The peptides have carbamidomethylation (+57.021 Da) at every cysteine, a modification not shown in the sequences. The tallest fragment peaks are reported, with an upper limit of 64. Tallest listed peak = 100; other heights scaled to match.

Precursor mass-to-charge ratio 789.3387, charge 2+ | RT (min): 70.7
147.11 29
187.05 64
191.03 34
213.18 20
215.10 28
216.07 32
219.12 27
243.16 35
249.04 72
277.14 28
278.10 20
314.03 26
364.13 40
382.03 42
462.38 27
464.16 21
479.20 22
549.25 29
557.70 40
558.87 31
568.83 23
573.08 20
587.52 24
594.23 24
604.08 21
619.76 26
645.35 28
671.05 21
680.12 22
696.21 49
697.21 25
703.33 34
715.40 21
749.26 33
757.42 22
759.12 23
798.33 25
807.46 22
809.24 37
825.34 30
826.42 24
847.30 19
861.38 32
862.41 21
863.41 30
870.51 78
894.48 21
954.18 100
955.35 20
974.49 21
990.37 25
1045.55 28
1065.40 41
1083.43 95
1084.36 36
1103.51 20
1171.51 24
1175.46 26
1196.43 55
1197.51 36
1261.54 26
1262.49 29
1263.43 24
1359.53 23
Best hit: MSYLEEEFSDEAK
How sure: very strong, 99%
Not ruled out: nothing close
PTMs: none
Chemical formula: C68H100N14O27S
Theoretical neutral mass: 1576.6603 Da
Mass error: +1.6 ppm
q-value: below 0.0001
Protein match: Copper amine oxidase-like N-terminal domain-containing protein (HMPREF0389_01489, D6GTQ0)
Taxon: Filifactor alocis
Fragment assignments:
m/z 147.11: y1
m/z 191.03: a2
m/z 219.12: b2
m/z 364.13: b3-H2O
m/z 382.03: b3
m/z 462.38: y4
m/z 549.25: y5
m/z 680.12: y11^2
m/z 696.21: y6
m/z 697.21: y6 isotope
m/z 825.34: y7
m/z 954.18: y8
m/z 955.35: y8 isotope
m/z 1083.43: y9
m/z 1084.36: y9 isotope
m/z 1196.43: y10
m/z 1197.51: y10 isotope
m/z 1359.53: y11

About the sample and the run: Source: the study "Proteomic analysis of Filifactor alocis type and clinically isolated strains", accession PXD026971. The biological material was derived from Filifactor alocis. The sample: material: cells; medium: fastidious anaerobe agar; time: 3 days; extract: tryptic digest (PreOmics iST). enzyme=trypsin. Spectra were recorded on Orbitrap Fusion using HCD fragmentation. Fragment m/z values are accurate only to about 0.5.